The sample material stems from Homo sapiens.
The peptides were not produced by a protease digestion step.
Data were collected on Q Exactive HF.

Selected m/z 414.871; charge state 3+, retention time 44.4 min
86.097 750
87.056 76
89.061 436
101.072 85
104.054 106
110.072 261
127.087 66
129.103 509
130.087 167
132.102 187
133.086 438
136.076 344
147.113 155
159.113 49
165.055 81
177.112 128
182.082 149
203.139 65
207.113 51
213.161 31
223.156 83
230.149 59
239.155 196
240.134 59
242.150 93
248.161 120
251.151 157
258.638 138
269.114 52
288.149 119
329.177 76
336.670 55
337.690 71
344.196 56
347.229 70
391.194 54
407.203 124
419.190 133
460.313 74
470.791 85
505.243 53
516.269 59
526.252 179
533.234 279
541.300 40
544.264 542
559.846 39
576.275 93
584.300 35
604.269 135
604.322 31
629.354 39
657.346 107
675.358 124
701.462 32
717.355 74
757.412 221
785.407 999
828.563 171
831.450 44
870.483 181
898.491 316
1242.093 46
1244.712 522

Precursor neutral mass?
1241.591 Da; that is (m/z − 1.00728) times 3.

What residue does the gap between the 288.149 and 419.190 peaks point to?
The difference is 131.041, which corresponds to methionine (M), residue mass 131.040.

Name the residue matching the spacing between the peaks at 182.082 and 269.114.
Observed 87.032, residue mass 87.032, matched to serine (S).

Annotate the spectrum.
86.097: immonium L/I
136.076: immonium Y
533.234: b4
526.252: y4
182.082: y1
604.269: b5
419.190: b3
288.149: b2
104.054: immonium M
576.275: a5
87.056: immonium N
717.355: b6
391.194: a3
269.114: y2

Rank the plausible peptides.
RMMNAIKESY (99%)
Likely co-fragmented peptide: RSYHLQIVTK/3 at m/z 415.57, with y1 147.113, y2 248.161, y3 347.229, b3 407.203, y4 460.313, b4 544.264, b5 657.346, y6 701.462, b6 785.407, b7 898.491